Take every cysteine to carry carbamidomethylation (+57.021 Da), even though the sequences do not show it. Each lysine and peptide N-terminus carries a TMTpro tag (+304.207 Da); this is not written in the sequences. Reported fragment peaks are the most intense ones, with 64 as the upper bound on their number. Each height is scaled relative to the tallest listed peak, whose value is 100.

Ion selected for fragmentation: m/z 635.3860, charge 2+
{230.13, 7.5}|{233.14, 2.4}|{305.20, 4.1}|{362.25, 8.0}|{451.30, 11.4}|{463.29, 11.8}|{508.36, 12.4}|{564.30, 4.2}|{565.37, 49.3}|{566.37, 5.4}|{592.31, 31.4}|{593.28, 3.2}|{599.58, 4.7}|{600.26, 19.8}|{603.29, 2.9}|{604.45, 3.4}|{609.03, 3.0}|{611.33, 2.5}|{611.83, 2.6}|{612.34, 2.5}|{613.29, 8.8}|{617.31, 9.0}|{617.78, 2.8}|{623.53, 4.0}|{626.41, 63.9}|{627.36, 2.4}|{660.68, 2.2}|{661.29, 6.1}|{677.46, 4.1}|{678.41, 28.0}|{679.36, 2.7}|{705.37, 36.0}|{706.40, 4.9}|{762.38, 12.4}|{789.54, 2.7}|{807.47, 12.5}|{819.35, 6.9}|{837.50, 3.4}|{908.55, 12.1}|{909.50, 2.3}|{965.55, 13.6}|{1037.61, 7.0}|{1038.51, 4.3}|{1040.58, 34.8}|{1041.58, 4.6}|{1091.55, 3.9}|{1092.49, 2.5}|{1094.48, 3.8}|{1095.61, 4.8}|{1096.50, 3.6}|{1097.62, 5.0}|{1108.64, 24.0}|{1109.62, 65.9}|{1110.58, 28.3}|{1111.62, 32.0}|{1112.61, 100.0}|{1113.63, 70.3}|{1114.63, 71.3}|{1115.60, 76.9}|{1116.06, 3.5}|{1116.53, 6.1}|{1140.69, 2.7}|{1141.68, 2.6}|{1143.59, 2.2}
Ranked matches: {"GTELGGK": "very strong, 99%"}
Mods: only the fixed ones
Molecular formula: C43[13C]14H98N10[15N]4O17
Theoretical neutral mass: 1268.7585 Da
Error: -0.9 ppm
Intensity explained: 32%
Bond coverage: 6 of 6
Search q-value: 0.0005
Precursor neutral mass: 1268.757 Da
Stretches of unproven order: none
Peak assignments:
{230.13, 7.5} n/a|{233.14, 2.4} n/a|{305.20, 4.1} n/a|{362.25, 8.0} b_1+|{451.30, 11.4} y_1+|{463.29, 11.8} b_2+|{508.36, 12.4} y_2+|{564.30, 4.2} a_3+|{565.37, 49.3} y_3+|{566.37, 5.4} y_3+ 13C|{592.31, 31.4} b_3+|{593.28, 3.2} b_3+ 13C|{599.58, 4.7} n/a|{600.26, 19.8} n/a|{603.29, 2.9} n/a|{604.45, 3.4} n/a|{609.03, 3.0} n/a|{611.33, 2.5} n/a|{611.83, 2.6} n/a|{612.34, 2.5} n/a|{613.29, 8.8} n/a|{617.31, 9.0} n/a|{617.78, 2.8} n/a|{623.53, 4.0} n/a|{626.41, 63.9} parent-H2O++|{627.36, 2.4} n/a|{660.68, 2.2} n/a|{661.29, 6.1} n/a|{677.46, 4.1} n/a|{678.41, 28.0} y_4+|{679.36, 2.7} y_4+ 13C|{705.37, 36.0} b_4+|{706.40, 4.9} b_4+ 13C|{762.38, 12.4} b_5+|{789.54, 2.7} y_5-H2O+|{807.47, 12.5} y_5+|{819.35, 6.9} b_6+|{837.50, 3.4} n/a|{908.55, 12.1} y_6+|{909.50, 2.3} y_6+ 13C|{965.55, 13.6} n/a|{1037.61, 7.0} n/a|{1038.51, 4.3} n/a|{1040.58, 34.8} n/a|{1041.58, 4.6} n/a|{1091.55, 3.9} n/a|{1092.49, 2.5} n/a|{1094.48, 3.8} n/a|{1095.61, 4.8} n/a|{1096.50, 3.6} n/a|{1097.62, 5.0} n/a|{1108.64, 24.0} n/a|{1109.62, 65.9} n/a|{1110.58, 28.3} n/a|{1111.62, 32.0} n/a|{1112.61, 100.0} n/a|{1113.63, 70.3} n/a|{1114.63, 71.3} n/a|{1115.60, 76.9} n/a|{1116.06, 3.5} n/a|{1116.53, 6.1} n/a|{1140.69, 2.7} n/a|{1141.68, 2.6} n/a|{1143.59, 2.2} n/a

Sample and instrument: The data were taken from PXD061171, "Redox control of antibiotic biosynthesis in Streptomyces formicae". Source organism: Streptomyces formicae. Sample conditions: material: whole-cell biomass; medium: SFM agar; time: 5 days growth. Proteins were proteolysed with trypsin. MS instrument: Orbitrap Eclipse | fragmentation: CID. MS2 resolution: low (0.5 m/z tolerance).